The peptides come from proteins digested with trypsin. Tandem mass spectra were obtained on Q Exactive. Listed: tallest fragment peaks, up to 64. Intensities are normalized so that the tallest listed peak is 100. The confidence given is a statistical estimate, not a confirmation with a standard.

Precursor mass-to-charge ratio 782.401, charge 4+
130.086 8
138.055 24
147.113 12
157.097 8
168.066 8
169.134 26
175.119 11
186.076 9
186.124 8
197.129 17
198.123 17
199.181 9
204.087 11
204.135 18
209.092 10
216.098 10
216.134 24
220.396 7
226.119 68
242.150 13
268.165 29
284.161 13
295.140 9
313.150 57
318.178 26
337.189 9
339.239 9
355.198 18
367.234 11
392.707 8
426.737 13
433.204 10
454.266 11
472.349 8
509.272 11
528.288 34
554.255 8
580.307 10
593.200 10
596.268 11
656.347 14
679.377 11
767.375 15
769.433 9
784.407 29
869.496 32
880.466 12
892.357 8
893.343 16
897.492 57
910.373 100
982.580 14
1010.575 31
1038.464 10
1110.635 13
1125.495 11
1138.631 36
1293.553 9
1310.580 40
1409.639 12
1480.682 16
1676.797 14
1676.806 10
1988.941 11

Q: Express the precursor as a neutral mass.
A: 3125.575 Da, which is the difference m/z − 1.00728 multiplied by 4.

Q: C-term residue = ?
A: Lysine (K).

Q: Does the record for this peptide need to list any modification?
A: Reportable modification: yes; carbamidomethylation on C23.

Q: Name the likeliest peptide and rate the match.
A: KRQDQQIIQPQSPVAVGQSKPGC(cam)YDNGK, 0.99

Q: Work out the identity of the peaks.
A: 130.086 [y1-NH3]; 147.113 [y1]; 157.097 [internal VG]; 169.134 [internal PV-CO]; 186.124 [y2-H2O]; 197.129 [internal PV]; 198.123 [internal QP-CO]; 204.135 [y2]; 216.098 [internal QS]; 216.134 [internal SK]; 226.119 [internal QP]; 242.150 [internal QI]; 268.165 [internal PVA]; 284.161 [internal SPV]; 295.140 [internal PQS-H2O]; 313.150 [internal PQS]; 318.178 [y3]; 355.198 [internal SPVA]; 367.234 [internal PVAV]; 392.707 [b6 2+]; 433.204 [y4]; 509.272 [internal PQSPV]; 528.288 [b4]; 580.307 [internal PQSPVA]; 593.200 [internal PGC(cam)YD]; 596.268 [y5]; 656.347 [b5]; 767.375 [b6-NH3]; 784.407 [b6]; 869.496 [a7]; 880.466 [b7-NH3]; 892.357 [y8-H2O]; 893.343 [y8-NH3]; 897.492 [b7]; 910.373 [y8]; 982.580 [a8]; 1010.575 [b8]; 1038.464 [y9]; 1110.635 [a9]; 1125.495 [y10]; 1138.631 [b9]; 1293.553 [y12-NH3]; 1310.580 [y12]; 1409.639 [y13]; 1480.682 [y14]; 1676.806 [y16]; 1988.941 [y19]

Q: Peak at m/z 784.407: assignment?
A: At m/z 784.407: b6, corresponding to the first 6 residues (KRQDQQ), charge 1+.